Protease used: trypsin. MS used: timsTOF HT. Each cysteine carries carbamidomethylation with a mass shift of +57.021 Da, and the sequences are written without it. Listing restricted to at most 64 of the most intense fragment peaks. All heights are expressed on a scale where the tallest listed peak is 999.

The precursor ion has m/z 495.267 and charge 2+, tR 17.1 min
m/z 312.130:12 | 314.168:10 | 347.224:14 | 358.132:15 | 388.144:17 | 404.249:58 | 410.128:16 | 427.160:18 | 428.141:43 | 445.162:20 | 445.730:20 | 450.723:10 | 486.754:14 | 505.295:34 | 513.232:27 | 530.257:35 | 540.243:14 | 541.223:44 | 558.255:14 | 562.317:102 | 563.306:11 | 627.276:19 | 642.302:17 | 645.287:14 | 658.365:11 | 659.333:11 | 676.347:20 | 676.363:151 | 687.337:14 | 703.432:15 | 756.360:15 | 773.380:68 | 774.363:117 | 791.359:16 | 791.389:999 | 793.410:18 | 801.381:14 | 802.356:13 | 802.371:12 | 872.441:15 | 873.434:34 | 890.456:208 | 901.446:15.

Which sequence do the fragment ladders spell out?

The precursor's neutral mass is 988.519 Da, given m/z 495.267 and charge 2+.

y series from the C-terminal end, starting value H2O + H+ (19.018):
y 347.224: +328.206 = a gap (residues unknown)
y 404.249: +57.025 = G
y 505.295: +101.046 = T
y 562.317: +57.022 = G
y 676.363: +114.046 = N
y 791.389: +115.026 = D
y 890.456: +99.067 = V
Between the last y ion and the whole peptide (MH+): 99.07 = V

Together the steps give VVDNGTG[328.206], with each open stretch written as its mass.

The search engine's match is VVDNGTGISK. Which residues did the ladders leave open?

328.206 Da is ISK, whose residues add up to 328.211.
Total: 988.519 Da calculated, 988.519 Da from the precursor.

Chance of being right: 99%
Peaks accounted for:
- y3, 347.224
- y4, 404.249
- y5, 505.295
- y6, 562.317
- y7, 676.363
- y8, 791.389
- y9, 890.456
- y9++, 445.730
- b3, 314.168
- y7-NH3, 659.333
- y8-H2O, 773.380
- y8-NH3, 774.363
- y9-H2O, 872.441
- y9-NH3, 873.434
- prec-NH3++, 486.754
- int DNGT, 388.144